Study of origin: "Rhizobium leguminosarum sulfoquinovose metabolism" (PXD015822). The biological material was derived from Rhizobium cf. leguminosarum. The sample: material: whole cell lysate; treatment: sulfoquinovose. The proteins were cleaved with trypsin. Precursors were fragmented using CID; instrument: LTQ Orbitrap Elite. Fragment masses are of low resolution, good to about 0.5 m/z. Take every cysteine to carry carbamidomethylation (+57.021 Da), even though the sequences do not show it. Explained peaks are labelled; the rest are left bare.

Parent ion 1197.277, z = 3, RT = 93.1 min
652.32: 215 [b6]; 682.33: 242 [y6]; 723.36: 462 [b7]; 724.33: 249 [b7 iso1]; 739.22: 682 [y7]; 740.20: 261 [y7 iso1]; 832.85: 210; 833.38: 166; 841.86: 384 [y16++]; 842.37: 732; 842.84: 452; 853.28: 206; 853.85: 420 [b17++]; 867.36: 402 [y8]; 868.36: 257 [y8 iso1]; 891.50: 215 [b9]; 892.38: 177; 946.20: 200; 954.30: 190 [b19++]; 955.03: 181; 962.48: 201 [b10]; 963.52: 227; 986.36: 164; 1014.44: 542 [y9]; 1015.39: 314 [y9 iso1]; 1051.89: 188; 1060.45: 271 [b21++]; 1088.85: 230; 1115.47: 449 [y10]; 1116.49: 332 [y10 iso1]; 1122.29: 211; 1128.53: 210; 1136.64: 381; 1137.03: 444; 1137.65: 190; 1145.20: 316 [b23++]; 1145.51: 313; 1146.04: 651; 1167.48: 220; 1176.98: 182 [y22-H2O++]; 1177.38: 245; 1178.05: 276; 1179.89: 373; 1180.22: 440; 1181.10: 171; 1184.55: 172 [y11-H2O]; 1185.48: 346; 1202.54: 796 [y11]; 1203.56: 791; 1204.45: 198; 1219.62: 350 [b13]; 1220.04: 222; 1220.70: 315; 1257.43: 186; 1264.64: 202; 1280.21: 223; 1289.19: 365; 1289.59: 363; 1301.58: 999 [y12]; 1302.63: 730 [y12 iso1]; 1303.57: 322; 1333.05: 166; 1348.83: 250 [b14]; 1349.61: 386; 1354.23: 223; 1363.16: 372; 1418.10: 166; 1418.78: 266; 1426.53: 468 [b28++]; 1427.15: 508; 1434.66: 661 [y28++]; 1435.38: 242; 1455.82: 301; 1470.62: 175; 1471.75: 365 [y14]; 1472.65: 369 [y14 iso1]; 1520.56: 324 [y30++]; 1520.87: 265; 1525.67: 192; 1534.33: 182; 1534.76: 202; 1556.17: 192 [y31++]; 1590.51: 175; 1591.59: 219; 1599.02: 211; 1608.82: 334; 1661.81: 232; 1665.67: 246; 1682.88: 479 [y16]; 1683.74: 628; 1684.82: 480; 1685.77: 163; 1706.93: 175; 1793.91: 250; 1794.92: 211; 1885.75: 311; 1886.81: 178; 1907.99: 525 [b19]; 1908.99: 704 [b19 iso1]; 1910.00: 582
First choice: RLPIATAPAATGVEGNWSDPNGIVSTFQGGTFTTR
Confidence: very high
Modifications: none | Matched intensity: 43% | Bonds covered: 18 of 34 | Observed mass: 3588.809 Da | Stretches of unproven order: R1-I4, P8-A9, T11-V13, G15-W17, S18-D19, P20-N21, G22-I23, G30-R35